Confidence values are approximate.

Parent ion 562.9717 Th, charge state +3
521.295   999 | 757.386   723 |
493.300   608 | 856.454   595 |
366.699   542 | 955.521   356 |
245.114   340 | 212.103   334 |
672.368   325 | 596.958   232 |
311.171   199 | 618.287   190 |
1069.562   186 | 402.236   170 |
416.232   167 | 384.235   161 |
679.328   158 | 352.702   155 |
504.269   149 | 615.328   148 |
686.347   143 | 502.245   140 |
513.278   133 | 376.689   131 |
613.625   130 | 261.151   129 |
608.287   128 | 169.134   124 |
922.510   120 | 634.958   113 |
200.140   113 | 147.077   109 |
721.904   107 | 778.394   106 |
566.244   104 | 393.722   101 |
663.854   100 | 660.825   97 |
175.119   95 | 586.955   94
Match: RLNHPNVVAARDVPE [firm, 99%]
PTMs: none
Molecular formula: C72H119N25O22
Calculated mass: 1685.8962 Da
Explained intensity: 68%
Protein match: Inhibitor of nuclear factor kappa-B kinase subunit beta (Ikbkb, O88351)
Position in protein: 67-81
Taxon: Mus musculus
Neutral mass: 1685.893 Da
Ion assignments: 212.10: int(PN), 245.11: y2, 261.15: b4^2, 311.17: int(PNV), 366.70: b6^2, 384.24: b3, 416.23: b7^2, 493.30: a4, 504.27: b4-NH3, 521.30: b4, 663.85: b12-NH3^2, 672.37: b12^2, 686.35: y6, 721.90: b13^2, 757.39: y7, 856.45: y8, 955.52: y9, 1069.56: y10

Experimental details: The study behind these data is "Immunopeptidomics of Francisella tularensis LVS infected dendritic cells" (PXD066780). Which protease was used? None; the peptides were measured undigested. MS/MS acquired on Q Exactive.